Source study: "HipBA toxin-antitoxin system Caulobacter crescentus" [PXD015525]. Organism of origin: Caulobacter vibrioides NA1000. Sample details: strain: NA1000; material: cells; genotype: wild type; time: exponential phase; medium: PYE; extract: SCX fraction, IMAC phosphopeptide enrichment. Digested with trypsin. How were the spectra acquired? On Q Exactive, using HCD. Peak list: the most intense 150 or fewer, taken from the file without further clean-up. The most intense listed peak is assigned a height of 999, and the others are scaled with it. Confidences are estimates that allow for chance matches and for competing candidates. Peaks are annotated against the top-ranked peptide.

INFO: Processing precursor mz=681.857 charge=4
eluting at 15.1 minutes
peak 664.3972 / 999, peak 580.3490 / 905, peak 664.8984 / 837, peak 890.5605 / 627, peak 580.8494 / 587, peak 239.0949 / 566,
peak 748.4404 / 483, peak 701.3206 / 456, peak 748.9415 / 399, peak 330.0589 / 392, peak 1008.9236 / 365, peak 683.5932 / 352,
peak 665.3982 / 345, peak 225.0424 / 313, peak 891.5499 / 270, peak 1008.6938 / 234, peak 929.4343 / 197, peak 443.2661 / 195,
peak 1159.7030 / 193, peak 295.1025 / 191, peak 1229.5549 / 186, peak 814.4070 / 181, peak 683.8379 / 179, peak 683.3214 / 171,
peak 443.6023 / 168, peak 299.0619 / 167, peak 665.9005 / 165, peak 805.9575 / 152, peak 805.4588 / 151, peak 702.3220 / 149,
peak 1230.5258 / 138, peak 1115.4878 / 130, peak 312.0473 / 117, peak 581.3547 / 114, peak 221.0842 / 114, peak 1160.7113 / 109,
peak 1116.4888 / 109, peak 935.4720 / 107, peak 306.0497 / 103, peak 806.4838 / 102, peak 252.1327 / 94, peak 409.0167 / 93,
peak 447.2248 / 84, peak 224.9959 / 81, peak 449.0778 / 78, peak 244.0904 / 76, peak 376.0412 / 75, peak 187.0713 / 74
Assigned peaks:
y8: 890.5605
y11: 1159.7030
y11(2+): 580.3490
y13(2+): 664.3972
y13(3+): 443.2661
y15(2+): 748.4404
y17(2+): 805.4588
b7: 701.3206
b8: 814.4070
b9: 929.4343
b11: 1115.4878
b13: 1229.5549
int(DA): 187.0713
y13(3+) M+1: 443.6023
y11(2+) M+1: 580.8494
y11(2+) M+2: 581.3547
y13(2+) M+1: 664.8984
y13(2+) M+2: 665.3982
y13(2+) M+3: 665.9005
b7 M+1: 702.3220
y15(2+) M+1: 748.9415
y17(2+) M+1: 805.9575
b11 M+1: 1116.4888
y11 M+1: 1160.7113
Likeliest peptide: SGDRDAVIDGEGGPAPAPTAPAPKPRPK [90%]
Chemical formula: C117H190N36O39 | Theoretical neutral mass: 2723.3991 Da | Bonds covered: 8 of 27 | Species: Caulobacter vibrioides | Neutral mass: 2723.399 Da | Residues the ladder does not order: S1-V7, G10-E11, P14-A15, P16-A17, P18-A20, P21-K28